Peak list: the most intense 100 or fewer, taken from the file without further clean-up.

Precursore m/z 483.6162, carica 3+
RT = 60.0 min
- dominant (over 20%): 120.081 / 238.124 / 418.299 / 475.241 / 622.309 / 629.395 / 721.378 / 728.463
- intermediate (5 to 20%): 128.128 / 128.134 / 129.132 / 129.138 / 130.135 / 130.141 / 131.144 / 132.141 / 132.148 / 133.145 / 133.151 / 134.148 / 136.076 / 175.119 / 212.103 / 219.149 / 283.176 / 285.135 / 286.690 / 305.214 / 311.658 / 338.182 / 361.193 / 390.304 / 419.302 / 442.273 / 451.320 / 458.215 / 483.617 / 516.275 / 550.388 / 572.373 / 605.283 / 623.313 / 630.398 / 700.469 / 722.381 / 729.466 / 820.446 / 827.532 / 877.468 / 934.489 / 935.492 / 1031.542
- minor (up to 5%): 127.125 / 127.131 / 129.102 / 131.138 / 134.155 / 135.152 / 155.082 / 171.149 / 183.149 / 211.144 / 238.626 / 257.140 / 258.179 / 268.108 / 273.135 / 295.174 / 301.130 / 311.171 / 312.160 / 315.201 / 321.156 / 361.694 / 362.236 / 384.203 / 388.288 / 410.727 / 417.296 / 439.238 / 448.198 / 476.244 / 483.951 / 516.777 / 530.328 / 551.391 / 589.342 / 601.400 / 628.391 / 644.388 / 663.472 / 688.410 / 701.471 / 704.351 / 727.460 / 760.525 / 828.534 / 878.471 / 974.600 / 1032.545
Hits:
1) [TMTpro]-LPGGVVFHYR | very strong
Mods: a TMTpro tag on the N-terminus; Monoisotopic mass: 1447.8261 Da; Mass error: +0.5 ppm; Matched intensity: 90%; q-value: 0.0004; Order not fixed by the main ion series: none
Assigned peaks: imm F at 120.08, tag reporter at 127.13, tag reporter at 127.13, tag reporter at 128.13, tag reporter at 128.13, tag reporter at 129.13, tag reporter at 129.14, tag reporter at 130.14, tag reporter at 130.14, tag reporter at 131.14, tag reporter at 131.14, tag reporter at 132.14, tag reporter at 132.15, tag reporter at 133.15, tag reporter at 133.15, tag reporter at 134.15, tag reporter at 134.16, tag reporter at 135.15, imm Y at 136.08, int PG at 155.08, y1 at 175.12, int PGG at 212.10, y3 2+ at 238.12, y3 2+ M+1 at 238.63, int FH-CO at 257.14, int HY-CO at 273.14, int FH at 285.14, int HY at 301.13, intact tag at 305.21, int PGGV at 311.17, y4 2+ at 311.66, y4 2+ M+1 at 312.16, y2-NH3 at 321.16, y2 at 338.18, y5 2+ at 361.19, y5 2+ M+1 at 361.69, int VFH at 384.20, a1 at 390.30, y6 2+ at 410.73, b1 at 418.30, b1 M+1 at 419.30, y7 2+ at 439.24, int FHY at 448.20, y3-NH3 at 458.22, y3 at 475.24, y3 M+1 at 476.24, precursor 3+ at 483.62, precursor 3+ M+1 at 483.95, y9 2+ at 516.28, y9 2+ M+1 at 516.78, b3 at 572.37, a4 at 601.40, y4-NH3 at 605.28, y4 at 622.31, y4 M+1 at 623.31, b4 at 629.40, b4 M+1 at 630.40, a5 at 700.47, a5 M+1 at 701.47, y5-NH3 at 704.35, y5 at 721.38, y5 M+1 at 722.38, b5 at 728.46, b5 M+1 at 729.47, y6 at 820.45, b6 at 827.53, b6 M+1 at 828.53, y7 at 877.47, y7 M+1 at 878.47, y8 at 934.49, y8 M+1 at 935.49, b7 at 974.60, y9 at 1031.54, y9 M+1 at 1032.55

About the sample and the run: The analysed material came from Mus musculus. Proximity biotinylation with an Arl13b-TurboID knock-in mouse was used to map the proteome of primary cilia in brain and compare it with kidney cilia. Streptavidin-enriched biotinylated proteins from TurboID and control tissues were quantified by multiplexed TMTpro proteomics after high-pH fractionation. Experimental condition: extract: streptavidin-enriched biotinylated proteins; fraction: fraction 10. Proteolytic enzyme: trypsin. Fragmentation was carried out by HCD.